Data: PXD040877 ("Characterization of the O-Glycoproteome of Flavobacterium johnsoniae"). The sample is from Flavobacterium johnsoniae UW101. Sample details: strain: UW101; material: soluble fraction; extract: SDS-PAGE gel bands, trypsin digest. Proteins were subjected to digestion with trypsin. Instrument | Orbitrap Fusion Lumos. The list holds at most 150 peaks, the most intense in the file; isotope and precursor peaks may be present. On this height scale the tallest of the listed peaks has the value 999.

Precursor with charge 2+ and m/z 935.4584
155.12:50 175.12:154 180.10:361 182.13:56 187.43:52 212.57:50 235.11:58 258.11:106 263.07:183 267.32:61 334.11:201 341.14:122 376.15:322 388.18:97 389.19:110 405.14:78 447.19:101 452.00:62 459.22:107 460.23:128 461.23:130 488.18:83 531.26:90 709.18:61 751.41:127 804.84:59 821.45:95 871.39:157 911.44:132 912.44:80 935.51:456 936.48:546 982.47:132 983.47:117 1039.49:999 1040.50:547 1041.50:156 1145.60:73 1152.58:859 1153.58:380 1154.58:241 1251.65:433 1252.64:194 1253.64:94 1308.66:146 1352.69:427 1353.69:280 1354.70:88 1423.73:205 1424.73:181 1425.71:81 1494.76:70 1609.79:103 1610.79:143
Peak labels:
175.12	y1
235.11	AY internal
258.11	DAA internal
263.07	M[+15.9949]D internal
334.11	M[+15.9949]DA internal
376.15	b3
405.14	M[+15.9949]DAA internal
447.19	b4
751.41	y7
911.44	y8
912.44	y8 isotope
982.47	y9
983.47	y9 isotope
1039.49	y10
1040.50	y10 isotope
1041.50	y10 2nd isotope
1152.58	y11
1153.58	y11 isotope
1154.58	y11 2nd isotope
1251.65	y12
1252.64	y12 isotope
1253.64	y12 2nd isotope
1352.69	y13
1353.69	y13 isotope
1354.70	y13 2nd isotope
1423.73	y14
1424.73	y14 isotope
1494.76	y15
1609.79	y16
1610.79	y16 isotope
ID: LM[+15.9949]DAATVLGAC[+57.0215]GTAYALR (near certain)
Theoretical neutral mass: 1868.9125 Da; Precursor error: -5.5 ppm; Bond coverage: 11 of 17; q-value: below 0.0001; Protein match: Pyrroline-5-carboxylate reductase (proC, A5FLP2); Protein's organism: Flavobacterium johnsoniae; Stretches of unproven order: L1-M2, G12-L17